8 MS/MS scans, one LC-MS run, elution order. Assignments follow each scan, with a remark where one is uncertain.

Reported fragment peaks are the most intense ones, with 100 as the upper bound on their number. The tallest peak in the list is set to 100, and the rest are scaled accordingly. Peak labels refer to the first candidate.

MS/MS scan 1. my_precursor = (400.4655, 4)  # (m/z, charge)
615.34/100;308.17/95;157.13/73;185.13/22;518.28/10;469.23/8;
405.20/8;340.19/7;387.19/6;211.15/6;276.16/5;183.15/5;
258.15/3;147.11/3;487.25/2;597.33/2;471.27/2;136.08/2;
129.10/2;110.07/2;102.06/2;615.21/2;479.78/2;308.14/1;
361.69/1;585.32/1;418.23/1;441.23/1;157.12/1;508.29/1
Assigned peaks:
m/z 471.27: y4
m/z 585.32: y5 +N
m/z 361.69: y6²⁺ +H
m/z 418.23: y7²⁺ +L
m/z 102.06: immonium E
m/z 110.07: immonium H
m/z 136.08: immonium Y
Top hit: KTEYELLHNPQAR (0.85); or anything else (0.15)
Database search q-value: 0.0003
Observed mass: 1597.833 Da

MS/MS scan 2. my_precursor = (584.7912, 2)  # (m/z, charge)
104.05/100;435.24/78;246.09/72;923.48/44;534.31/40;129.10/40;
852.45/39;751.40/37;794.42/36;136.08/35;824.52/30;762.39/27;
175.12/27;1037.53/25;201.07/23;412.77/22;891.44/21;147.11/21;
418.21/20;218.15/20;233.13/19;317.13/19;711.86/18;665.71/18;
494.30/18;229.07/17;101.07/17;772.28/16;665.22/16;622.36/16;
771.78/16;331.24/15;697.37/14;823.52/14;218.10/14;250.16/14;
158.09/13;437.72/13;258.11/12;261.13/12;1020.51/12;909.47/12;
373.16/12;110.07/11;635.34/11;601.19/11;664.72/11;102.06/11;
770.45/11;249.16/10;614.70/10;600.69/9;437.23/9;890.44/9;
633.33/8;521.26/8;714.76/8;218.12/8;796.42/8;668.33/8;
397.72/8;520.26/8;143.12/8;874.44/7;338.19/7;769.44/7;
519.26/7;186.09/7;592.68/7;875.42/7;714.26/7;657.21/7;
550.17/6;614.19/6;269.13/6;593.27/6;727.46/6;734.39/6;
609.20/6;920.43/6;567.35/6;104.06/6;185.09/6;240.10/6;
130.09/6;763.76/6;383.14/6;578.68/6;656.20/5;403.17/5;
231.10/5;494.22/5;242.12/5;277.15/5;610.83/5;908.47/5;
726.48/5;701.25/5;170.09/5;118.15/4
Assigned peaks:
m/z 147.11: y1 +K
m/z 218.15: y2 +A
m/z 331.24: y3 +L
m/z 494.30: y4 +Y
m/z 622.36: y5 +Q
m/z 751.40: y6 +E
m/z 852.45: y7 +T
m/z 923.48: y8 +A
m/z 1037.53: y9 +N
m/z 246.09: b2 +MN
m/z 317.13: b3 +A
m/z 129.10: y1-H2O
m/z 130.09: y1-NH3
m/z 418.21: y7-NH3²⁺
m/z 1020.51: y9-NH3
m/z 229.07: b2-NH3
m/z 218.10: a2
m/z 101.07: immonium Q
m/z 102.06: immonium E
m/z 104.05: immonium M
m/z 136.08: immonium Y
Top hit: MNATEQYLAK (0.99)
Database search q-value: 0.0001
Observed mass: 1167.568 Da

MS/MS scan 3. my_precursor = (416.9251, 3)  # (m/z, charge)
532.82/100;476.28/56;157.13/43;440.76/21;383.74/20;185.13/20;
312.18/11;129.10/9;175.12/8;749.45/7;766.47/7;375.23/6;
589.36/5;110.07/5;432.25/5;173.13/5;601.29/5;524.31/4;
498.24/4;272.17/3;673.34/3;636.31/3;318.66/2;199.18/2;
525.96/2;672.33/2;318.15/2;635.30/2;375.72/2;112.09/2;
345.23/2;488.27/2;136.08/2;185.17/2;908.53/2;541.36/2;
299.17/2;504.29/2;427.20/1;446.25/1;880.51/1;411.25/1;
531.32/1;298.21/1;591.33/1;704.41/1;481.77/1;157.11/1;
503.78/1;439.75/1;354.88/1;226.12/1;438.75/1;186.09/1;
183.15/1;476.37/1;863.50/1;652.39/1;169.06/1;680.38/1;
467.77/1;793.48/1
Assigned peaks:
m/z 175.12: y1 +R
m/z 272.17: y2 +P
m/z 541.36: y4 +IR
m/z 766.47: y6 +PQ
m/z 383.74: y6²⁺
m/z 880.51: y7 +N
m/z 440.76: y7²⁺
m/z 476.28: y8²⁺ +A
m/z 532.82: y9²⁺ +L
m/z 589.36: y10²⁺ +L
m/z 185.13: b2 +AL
m/z 298.21: b3 +L
m/z 157.11: y1-H2O
m/z 652.39: y5-NH3
m/z 749.45: y6-NH3
m/z 375.23: y6-NH3²⁺
m/z 432.25: y7-NH3²⁺
m/z 467.77: y8-NH3²⁺
m/z 524.31: y9-NH3²⁺
m/z 157.13: a2
m/z 411.25: parent-NH3³⁺
m/z 186.09: AN internal
m/z 226.12: PQ internal
m/z 299.17: LAN internal
m/z 112.09: immonium R-NH3
Top hit: ALLANPQIRPR (0.99)
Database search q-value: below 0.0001
Observed mass: 1247.753 Da
Probably mixed in: SLREDALKLHADHR (4+), giving y2 312.18, y3 427.20, y4 498.24, b5 601.29, y5 635.30, b6 672.33

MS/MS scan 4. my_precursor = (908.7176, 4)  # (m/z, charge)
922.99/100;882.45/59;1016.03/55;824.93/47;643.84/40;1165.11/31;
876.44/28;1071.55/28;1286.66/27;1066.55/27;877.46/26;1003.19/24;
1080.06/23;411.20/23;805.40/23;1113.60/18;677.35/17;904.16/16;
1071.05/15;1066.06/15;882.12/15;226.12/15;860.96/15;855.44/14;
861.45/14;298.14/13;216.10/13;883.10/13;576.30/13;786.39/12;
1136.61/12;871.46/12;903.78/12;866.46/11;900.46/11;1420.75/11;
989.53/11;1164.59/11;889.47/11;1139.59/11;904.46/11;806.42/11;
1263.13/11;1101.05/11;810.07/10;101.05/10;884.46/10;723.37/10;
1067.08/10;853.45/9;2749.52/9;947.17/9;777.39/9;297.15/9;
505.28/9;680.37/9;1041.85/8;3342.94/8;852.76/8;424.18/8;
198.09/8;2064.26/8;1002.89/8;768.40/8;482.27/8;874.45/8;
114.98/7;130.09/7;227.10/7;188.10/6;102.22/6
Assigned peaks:
m/z 576.30: y6
m/z 677.35: y7 +T
m/z 805.40: y8 +Q
m/z 876.44: y9 +A
m/z 989.53: y10 +L
m/z 1286.66: y13 +PEA
m/z 643.84: y13²⁺
m/z 1139.59: y33³⁺
m/z 216.10: b2 +QS
m/z 130.09: y1-NH3
m/z 198.09: b2-H2O
m/z 424.18: b4-NH3
m/z 1164.59: b22-H2O²⁺
m/z 188.10: a2
m/z 904.46: parent-NH3⁴⁺
m/z 297.15: PQA internal
m/z 298.14: APE internal
Top hit: QSPQANPAPVEEIREKTNGEVAPEALAQTASAEAK (0.60); or anything else (0.40)
Observed mass: 3630.841 Da

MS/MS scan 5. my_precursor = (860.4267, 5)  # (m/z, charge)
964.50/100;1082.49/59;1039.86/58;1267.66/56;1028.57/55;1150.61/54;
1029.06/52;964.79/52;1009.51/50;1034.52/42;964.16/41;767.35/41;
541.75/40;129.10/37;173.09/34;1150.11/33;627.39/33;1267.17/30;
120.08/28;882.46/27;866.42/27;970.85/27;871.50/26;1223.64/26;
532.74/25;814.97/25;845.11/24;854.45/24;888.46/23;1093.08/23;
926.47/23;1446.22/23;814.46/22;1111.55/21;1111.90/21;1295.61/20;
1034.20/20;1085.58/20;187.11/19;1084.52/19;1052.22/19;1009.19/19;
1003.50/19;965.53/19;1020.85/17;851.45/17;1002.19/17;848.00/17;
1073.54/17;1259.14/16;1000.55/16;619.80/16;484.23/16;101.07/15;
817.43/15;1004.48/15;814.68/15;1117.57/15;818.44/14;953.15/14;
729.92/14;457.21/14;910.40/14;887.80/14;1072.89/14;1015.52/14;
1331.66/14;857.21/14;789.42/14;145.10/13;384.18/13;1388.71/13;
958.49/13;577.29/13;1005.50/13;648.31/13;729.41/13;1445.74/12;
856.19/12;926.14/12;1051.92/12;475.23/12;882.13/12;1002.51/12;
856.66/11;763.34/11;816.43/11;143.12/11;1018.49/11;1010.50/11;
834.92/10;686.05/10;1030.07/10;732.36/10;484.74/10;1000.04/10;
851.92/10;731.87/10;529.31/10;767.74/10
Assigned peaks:
m/z 627.39: y6
m/z 729.41: y13²⁺
m/z 814.46: y15²⁺ +GL
m/z 871.50: y16²⁺ +N
m/z 1000.04: y18²⁺ +AW
m/z 1028.57: y19²⁺ +G
m/z 686.05: y19³⁺
m/z 1093.08: y20²⁺ +E
m/z 1150.11: y21²⁺ +N
m/z 1223.64: y22²⁺ +F
m/z 1267.17: y23²⁺ +S
m/z 845.11: y23³⁺
m/z 887.80: y24³⁺ +Q
m/z 1388.71: y25²⁺ +D
m/z 926.14: y25³⁺
m/z 1445.74: y26²⁺ +N
m/z 964.16: y26³⁺
m/z 1020.85: y28³⁺ +GI
m/z 1039.86: y29³⁺ +G
m/z 1072.89: y30³⁺ +V
m/z 173.09: b2 +AT
m/z 767.35: b7
m/z 384.18: b7²⁺
m/z 866.42: b8 +V
m/z 484.23: b9²⁺ +T
m/z 1082.49: b10 +D
m/z 541.75: b10²⁺
m/z 619.80: b12²⁺ +VG
m/z 1295.61: b13 +G
m/z 648.31: b13²⁺
m/z 129.10: y1-H2O
m/z 475.23: b9-H2O²⁺
m/z 1018.49: b10-CH4SO
m/z 532.74: b10-H2O²⁺
m/z 1117.57: b11-CH4SO
m/z 145.10: a2
m/z 101.07: immonium Q
m/z 120.08: immonium F
m/z 964.50: y26³⁺ M+1
m/z 1000.55: y18²⁺ M+1
m/z 1150.61: y21²⁺ M+1
Top hit: ATFKDGM[+15.9949]VTDVGGINDQSFNEGAWNGLQKFGQKNPGVQVK (0.99)
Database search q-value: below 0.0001
Observed mass: 4297.097 Da

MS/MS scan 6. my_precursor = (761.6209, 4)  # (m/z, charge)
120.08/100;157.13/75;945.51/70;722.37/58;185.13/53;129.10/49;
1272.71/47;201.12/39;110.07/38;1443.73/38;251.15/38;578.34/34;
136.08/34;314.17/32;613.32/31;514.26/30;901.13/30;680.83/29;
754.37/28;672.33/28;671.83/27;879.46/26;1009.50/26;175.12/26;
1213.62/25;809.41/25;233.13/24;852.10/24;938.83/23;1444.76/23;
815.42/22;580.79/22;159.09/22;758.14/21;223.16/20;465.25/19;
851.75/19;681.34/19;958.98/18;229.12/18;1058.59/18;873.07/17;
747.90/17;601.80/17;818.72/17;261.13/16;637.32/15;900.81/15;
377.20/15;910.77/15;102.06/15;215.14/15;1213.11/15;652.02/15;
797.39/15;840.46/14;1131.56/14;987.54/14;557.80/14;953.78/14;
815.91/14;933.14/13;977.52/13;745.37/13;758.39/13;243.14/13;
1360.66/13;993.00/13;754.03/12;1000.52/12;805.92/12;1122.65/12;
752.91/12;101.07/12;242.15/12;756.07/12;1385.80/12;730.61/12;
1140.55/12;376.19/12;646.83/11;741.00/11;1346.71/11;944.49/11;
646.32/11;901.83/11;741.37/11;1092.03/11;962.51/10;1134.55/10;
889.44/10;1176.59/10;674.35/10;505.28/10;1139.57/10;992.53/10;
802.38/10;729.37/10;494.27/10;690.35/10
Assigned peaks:
m/z 175.12: y1 +R
m/z 377.20: y3 +AM
m/z 514.26: y4 +H
m/z 613.32: y5 +V
m/z 840.46: y7 +NL
m/z 987.54: y8 +F
m/z 494.27: y8²⁺
m/z 1134.55: y9 +M[+15.9949]
m/z 818.72: y21³⁺
m/z 873.07: y22³⁺ +Y
m/z 910.77: y23³⁺ +L
m/z 953.78: y24³⁺ +E
m/z 185.13: b2 +AL
m/z 314.17: b3 +E
m/z 681.34: b12-NH3²⁺
m/z 1360.66: b24-H2O²⁺
m/z 157.13: a2
m/z 102.06: immonium E
m/z 110.07: immonium H
m/z 120.08: immonium F
m/z 136.08: immonium Y
Top hit: ALELYGIPRDSYSGEEEM[+15.9949]FNLVHAMR (0.90)
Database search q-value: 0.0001
Observed mass: 3042.454 Da

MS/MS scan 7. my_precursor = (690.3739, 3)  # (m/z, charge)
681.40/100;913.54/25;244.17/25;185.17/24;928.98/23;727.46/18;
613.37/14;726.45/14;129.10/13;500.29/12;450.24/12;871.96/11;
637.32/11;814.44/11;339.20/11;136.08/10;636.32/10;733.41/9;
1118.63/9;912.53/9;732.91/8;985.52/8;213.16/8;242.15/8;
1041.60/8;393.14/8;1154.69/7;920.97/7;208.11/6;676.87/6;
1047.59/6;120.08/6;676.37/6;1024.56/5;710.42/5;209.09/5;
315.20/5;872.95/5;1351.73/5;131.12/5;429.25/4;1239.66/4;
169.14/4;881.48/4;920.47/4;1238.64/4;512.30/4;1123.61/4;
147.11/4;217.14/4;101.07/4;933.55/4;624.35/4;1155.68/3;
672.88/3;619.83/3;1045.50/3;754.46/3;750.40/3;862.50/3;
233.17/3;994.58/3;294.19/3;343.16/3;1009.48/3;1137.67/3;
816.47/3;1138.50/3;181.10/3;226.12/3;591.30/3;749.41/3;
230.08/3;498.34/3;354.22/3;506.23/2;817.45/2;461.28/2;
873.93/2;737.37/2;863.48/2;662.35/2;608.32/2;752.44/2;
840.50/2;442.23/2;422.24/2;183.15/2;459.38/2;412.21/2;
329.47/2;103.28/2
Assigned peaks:
m/z 461.28: y4
m/z 624.35: y5 +Y
m/z 752.44: y6 +K
m/z 881.48: y7 +E
m/z 994.58: y8 +L
m/z 1123.61: y9 +E
m/z 1238.64: y10 +D
m/z 619.83: y10²⁺
m/z 1351.73: y11 +L
m/z 676.37: y11²⁺
m/z 732.91: y12²⁺ +L
m/z 814.44: y13²⁺ +Y
m/z 871.96: y14²⁺ +D
m/z 928.98: y15²⁺ +N
m/z 985.52: y16²⁺ +L
m/z 213.16: b2 +VL
m/z 442.23: b4 +ND
m/z 863.48: y7-H2O
m/z 920.47: y15-NH3²⁺
m/z 185.17: a2
m/z 343.16: LND internal
m/z 393.14: NDY internal
m/z 506.23: LNDY internal
m/z 136.08: immonium Y
m/z 676.87: y11²⁺ M+1
m/z 733.41: y12²⁺ M+1
m/z 920.97: y15-NH3²⁺ M+1
m/z 1239.66: y10 M+1
Top hit: VLNDYLLDELEKYTKRG (0.99)
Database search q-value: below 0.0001
Observed mass: 2068.100 Da
Probably mixed in: QPLQWLLANAPK (2+), giving y1 147.11, b2 226.12, y2 244.17, y3 315.20, b3 339.20, y4 429.25, y5 500.29, y6 613.37, y7 726.45, y8 912.53

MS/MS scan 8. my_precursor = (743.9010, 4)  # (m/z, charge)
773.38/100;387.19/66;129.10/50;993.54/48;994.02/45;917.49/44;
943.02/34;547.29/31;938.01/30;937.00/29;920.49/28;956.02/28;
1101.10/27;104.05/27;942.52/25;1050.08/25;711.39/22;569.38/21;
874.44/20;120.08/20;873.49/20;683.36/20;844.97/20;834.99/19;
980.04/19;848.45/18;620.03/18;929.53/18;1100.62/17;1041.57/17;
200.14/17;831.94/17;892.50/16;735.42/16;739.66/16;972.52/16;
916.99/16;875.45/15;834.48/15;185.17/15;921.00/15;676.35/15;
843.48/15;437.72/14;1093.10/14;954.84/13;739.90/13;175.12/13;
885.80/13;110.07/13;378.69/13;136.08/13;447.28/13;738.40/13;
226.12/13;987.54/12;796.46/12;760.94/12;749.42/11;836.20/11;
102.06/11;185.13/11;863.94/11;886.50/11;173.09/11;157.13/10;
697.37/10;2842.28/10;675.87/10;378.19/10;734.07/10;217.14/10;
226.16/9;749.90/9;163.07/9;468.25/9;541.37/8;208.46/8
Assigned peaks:
m/z 175.12: y1 +R
m/z 547.29: y5
m/z 676.35: y6 +E
m/z 773.38: y7 +P
m/z 387.19: y7²⁺
m/z 874.44: y8 +T
m/z 437.72: y8²⁺
m/z 1100.62: y10 +II
m/z 834.48: y15²⁺
m/z 942.52: y17²⁺ +TD
m/z 848.45: y23³⁺
m/z 937.00: b17²⁺
m/z 993.54: b18²⁺ +I
m/z 1050.08: b19²⁺ +I
m/z 734.07: b20³⁺ +T
m/z 378.19: y7-H2O²⁺
m/z 1041.57: b19-NH3²⁺
m/z 102.06: immonium E
m/z 104.05: immonium M
m/z 943.02: y17²⁺ M+1
Top hit: LGMQTMDKAITDLLRQGIITPETAAER (0.90)
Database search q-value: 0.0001
Observed mass: 2971.575 Da

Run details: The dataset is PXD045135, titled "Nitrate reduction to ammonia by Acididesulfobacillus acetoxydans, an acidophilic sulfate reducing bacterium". The sample was obtained from Acididesulfobacillus acetoxydans. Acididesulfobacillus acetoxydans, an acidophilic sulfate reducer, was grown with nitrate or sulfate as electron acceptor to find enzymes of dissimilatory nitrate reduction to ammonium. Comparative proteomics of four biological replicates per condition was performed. Sample conditions: strain: DSM 29876; material: cells; medium: anoxic basal medium with glycerol and yeast extract; time: mid-exponential phase; treatment: sulfate as electron acceptor (20 mM sulfate). The peptides come from proteins digested with trypsin. Instrument used: Orbitrap Exploris 480. Fragmentation used: HCD.